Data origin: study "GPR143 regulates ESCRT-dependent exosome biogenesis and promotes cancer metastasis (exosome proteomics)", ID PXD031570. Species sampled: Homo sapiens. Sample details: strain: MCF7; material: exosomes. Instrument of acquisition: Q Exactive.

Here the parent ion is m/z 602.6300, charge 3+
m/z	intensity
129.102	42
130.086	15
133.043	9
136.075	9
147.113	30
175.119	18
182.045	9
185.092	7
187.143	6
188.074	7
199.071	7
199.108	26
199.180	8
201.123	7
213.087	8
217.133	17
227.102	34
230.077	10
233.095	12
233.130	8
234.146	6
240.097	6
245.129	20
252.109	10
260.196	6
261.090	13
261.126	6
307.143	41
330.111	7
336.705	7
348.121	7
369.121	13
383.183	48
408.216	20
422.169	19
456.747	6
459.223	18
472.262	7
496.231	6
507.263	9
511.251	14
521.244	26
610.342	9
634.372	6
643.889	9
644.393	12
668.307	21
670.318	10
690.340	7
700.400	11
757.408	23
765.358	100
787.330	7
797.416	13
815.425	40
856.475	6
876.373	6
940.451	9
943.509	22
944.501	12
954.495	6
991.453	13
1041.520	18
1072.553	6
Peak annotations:
* 129.102 = b2(2+)
* 130.086 = y1-NH3
* 133.043 = imm(C(cam))
* 147.113 = y1
* 185.092 = DP-CO internal
* 199.108 = PE-CO internal
* 213.087 = DP internal
* 217.133 = PF-CO internal
* 227.102 = PE internal
* 230.077 = ND internal
* 245.129 = PF internal
* 261.126 = y4(2+)
* 307.143 = y2
* 383.183 = y6(2+)
* 408.216 = b7(2+)
* 422.169 = y3
* 456.747 = b8(2+)
* 459.223 = KNDT internal
* 496.231 = y8(2+)
* 668.307 = y5
* 700.400 = b6
* 765.358 = y6
* 797.416 = b7-H2O
* 815.425 = b7
* 991.453 = y8
* 1041.520 = b9
Proposed peptides: {"KKNDTLDPEPFVDC[+57.0215]K": 0.99}
Modified residues: carbamidomethylation on C14
Molecular formula: C78H124N20O27S
Calculated monoisotopic mass: 1804.8666 Da
Precursor error: +0.9 ppm
From protein: CREB-binding protein (CREBBP, Q92793)
Protein's organism: Homo sapiens
Neutral mass: 1804.868 Da
Residues whose order the peaks leave open: N3-L6